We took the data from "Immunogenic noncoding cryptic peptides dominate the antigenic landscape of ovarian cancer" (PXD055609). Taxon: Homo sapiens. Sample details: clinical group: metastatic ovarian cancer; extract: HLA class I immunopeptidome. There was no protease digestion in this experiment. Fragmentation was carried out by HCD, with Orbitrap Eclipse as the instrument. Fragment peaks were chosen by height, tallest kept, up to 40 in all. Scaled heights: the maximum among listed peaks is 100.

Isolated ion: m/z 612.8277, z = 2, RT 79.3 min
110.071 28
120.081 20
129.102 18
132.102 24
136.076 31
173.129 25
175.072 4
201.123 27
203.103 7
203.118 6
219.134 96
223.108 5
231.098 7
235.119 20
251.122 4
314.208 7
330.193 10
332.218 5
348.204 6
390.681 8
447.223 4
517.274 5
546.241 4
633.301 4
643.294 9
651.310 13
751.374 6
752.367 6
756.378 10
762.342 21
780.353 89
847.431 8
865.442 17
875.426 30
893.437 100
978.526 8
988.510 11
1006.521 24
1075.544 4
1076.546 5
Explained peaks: {"893.437": "b(8)", "219.134": "y(2)", "780.353": "b(7)", "875.426": "b(8)-H2O", "110.071": "imm H", "201.123": "y(2)-H2O", "132.102": "y(1)", "1006.521": "b(9)", "762.342": "b(7)-H2O", "235.119": "b(2)", "865.442": "a(8)", "651.310": "b(6)", "988.510": "b(9)-H2O", "330.193": "b(3)-H2O", "643.294": "int. PISSEE", "978.526": "a(9)", "390.681": "b(7)(2+)", "314.208": "y(3)-H2O", "348.204": "b(3)", "332.218": "y(3)", "1076.546": "b(10)-H2O+i", "175.072": "int. SS", "1075.544": "b(10)-H2O", "447.223": "b(8)(2+)", "633.301": "b(6)-H2O"}
Interpretation: HPISSEELLSL - 99%
Modified residues: none
Monoisotopic mass: 1223.6398 Da
Error: +0.9 ppm
Explained intensity: 78%
Residues the ladder does not order: H1-P2, S4-E6